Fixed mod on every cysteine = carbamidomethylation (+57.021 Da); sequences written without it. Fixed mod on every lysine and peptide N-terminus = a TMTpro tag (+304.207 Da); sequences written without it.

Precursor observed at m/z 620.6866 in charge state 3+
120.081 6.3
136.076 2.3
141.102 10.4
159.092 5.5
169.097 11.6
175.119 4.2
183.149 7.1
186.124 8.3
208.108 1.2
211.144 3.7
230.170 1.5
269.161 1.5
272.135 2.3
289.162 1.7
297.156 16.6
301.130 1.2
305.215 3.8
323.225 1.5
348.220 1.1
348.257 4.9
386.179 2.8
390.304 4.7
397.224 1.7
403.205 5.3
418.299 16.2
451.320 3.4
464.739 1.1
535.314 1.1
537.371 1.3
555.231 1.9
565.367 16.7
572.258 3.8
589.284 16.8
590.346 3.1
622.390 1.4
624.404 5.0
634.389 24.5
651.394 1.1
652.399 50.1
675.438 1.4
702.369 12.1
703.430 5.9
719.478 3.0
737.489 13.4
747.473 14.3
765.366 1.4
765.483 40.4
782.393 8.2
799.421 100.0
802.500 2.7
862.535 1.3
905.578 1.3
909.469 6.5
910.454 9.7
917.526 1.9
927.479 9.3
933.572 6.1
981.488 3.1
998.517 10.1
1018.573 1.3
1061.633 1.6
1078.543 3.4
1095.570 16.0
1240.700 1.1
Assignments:
  175.119 y_1
  289.162 y_2
  403.205 y_3
  589.284 y_4
  702.369 y_5
  799.421 y_6
  927.479 y_7
  998.517 y_8
  1095.570 y_9
  418.299 b_1
  565.367 b_2
  652.399 b_3
  765.483 b_4
  862.535 b_5
  933.572 b_6
  1061.633 b_7
  272.135 y_2-NH3
  386.179 y_3-NH3
  572.258 y_4-NH3
  782.393 y_6-NH3
  910.454 y_7-NH3
  981.488 y_8-NH3
  1078.543 y_9-NH3
  634.389 b_3-H2O
  747.473 b_4-H2O
  390.304 a_1
  537.371 a_2
  624.404 a_3
  737.489 a_4
  905.578 a_6
  141.102 PA-CO internal
  169.097 PA internal
  183.149 LP-CO internal
  211.144 LP internal
  297.156 PAQ internal
  301.130 WN internal
  397.224 PLW internal
  120.081 imm F
  159.092 imm W
  305.215 whole tag
Putative peptide: LFSLPAQPLWNNR [0.99]
PTMs: only the fixed ones | Mass error: +0.1 ppm | Explained intensity: 89% | Backbone bonds with an ion: 12 of 12 | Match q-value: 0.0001 | Source protein: RAD21 homolog (S. pombe) (Rad21, A0A8I6ANZ0) | Position in protein: 372-384 | Order not fixed by the main ion series: none

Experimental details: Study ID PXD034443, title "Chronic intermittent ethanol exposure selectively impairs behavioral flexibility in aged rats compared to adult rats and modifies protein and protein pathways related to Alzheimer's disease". The specimen is from Rattus norvegicus. Sample details: material: hippocampus; time: aged (70 weeks old at start); tmt mix: ethanol gavage and water gavage rats; fraction: 3. Digested with trypsin. Data were collected on Q Exactive HF.